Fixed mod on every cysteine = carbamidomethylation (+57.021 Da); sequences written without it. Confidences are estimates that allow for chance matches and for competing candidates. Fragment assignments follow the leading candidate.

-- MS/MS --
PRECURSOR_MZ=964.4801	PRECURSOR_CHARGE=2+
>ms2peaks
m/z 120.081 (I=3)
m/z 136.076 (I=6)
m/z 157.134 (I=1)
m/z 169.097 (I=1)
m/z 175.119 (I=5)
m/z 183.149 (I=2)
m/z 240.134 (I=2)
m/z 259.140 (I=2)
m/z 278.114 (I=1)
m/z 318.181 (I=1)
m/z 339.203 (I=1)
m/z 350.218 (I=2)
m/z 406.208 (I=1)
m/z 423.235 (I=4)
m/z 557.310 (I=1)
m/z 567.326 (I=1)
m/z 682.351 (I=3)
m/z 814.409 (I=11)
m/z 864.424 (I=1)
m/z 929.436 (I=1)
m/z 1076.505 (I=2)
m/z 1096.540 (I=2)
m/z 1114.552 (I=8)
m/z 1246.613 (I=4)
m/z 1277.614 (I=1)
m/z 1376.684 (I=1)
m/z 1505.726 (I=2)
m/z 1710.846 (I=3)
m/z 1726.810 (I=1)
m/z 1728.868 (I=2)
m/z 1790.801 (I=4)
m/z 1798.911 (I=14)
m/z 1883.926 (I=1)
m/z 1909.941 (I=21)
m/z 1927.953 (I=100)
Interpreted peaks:
- 120.081: imm. F
- 136.076: imm. Y
- 175.119: y1
- 259.140: y2-NH3
- 318.181: GLF internal
- 406.208: y3-NH3
- 423.235: y3
- 567.326: b5
- 682.351: b6
- 814.409: y6
- 929.436: y7
- 1076.505: y8
- 1096.540: b10-H2O
- 1114.552: b10
- 1246.613: y10
- 1277.614: b11
- 1376.684: b12
- 1505.726: b13
- 1710.846: y14-NH3
- 1798.911: y15
- 1927.953: parent
Matches:
1) EAPIRDGLFDYVEFTR | 0.99
Mods: none
Formula: C88H130N22O27
Calculated monoisotopic mass: 1926.9476 Da
Precursor error: -1.0 ppm
Intensity explained: 80%
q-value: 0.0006
From protein: Myosin regulatory light chain sqh (LOC118274584, A0A2H1W6X1)
Protein's organism: Spodoptera frugiperda
Stretches of unproven order: A2-R5, G7-L8, F14-T15

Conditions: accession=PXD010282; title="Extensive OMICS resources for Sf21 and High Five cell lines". The study's record names Spodoptera frugiperda and Trichoplusia ni. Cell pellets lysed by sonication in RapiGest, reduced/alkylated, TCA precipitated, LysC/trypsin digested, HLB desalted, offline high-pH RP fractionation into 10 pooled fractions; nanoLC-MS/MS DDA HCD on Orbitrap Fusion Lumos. The sample: strain: Sf21; material: cells; extract: tryptic peptides, high pH reversed-phase prefractionated; method: MaxQuant Andromeda peak list, HCD FTMS. Proteins were subjected to digestion with trypsin. Fragment peaks have been charge-reduced to 1+ wherever their charge could be determined.